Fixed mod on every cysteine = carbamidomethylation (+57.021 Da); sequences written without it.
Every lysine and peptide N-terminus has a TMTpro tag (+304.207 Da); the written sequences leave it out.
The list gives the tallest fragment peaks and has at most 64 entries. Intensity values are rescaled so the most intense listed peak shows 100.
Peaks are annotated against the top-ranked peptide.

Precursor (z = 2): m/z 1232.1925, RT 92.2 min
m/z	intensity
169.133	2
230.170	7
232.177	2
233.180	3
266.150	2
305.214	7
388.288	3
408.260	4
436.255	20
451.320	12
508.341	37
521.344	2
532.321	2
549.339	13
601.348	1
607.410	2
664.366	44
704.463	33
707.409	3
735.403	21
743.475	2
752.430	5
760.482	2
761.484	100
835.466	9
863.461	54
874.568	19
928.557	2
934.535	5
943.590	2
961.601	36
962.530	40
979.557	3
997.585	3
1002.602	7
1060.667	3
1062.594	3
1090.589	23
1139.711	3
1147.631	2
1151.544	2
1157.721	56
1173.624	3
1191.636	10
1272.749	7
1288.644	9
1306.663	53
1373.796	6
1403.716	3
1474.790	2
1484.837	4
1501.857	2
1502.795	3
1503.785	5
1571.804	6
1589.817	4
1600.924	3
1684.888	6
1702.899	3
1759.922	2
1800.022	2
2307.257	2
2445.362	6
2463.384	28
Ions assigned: y1 (451.32), y2 (508.34), y3 (607.41), y4 (704.46), y5 (761.48), y6 (874.57), y7 (961.60), y8 (1060.67), y9 (1157.72), y10 (1272.75), y11 (1373.80), y12 (1501.86), y13 (1600.92), y15 (1800.02), b1 (436.26), b2 (549.34), b3 (664.37), b4 (735.40), b5 (863.46), b6 (962.53), b7 (1090.59), b8 (1191.64), b9 (1306.66), b10 (1403.72), b11 (1502.80), b12 (1589.82), b13 (1702.90), b14 (1759.92), y7-H2O (943.59), y9-H2O (1139.71), y12-NH3 (1484.84), b8-H2O (1173.62), b9-H2O (1288.64), b12-H2O (1571.80), b13-H2O (1684.89), a1 (408.26), a2 (521.34), a4 (707.41), a5 (835.47), a6 (934.54), a7 (1062.59), a11 (1474.79), precursor (2463.38), tag ion (305.21)
Plausible peptides:
#1 MLDAQVQTDPVSIGPVGK, 99%
Calculated monoisotopic mass: 2462.3700 Da; Precursor mass error: +0.2 ppm; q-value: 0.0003; Source protein: Breast carcinoma-amplified sequence 1 homolog (Bcas1, Q3ZB98); Observed mass: 2462.370 Da

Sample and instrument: Taxonomy: Rattus norvegicus. Recorded for this sample: material: hippocampus; time: young adult (8 weeks old at start); tmt mix: ethanol gavage and water gavage rats; fraction: 4. The protease used was trypsin. Instrument = Q Exactive HF.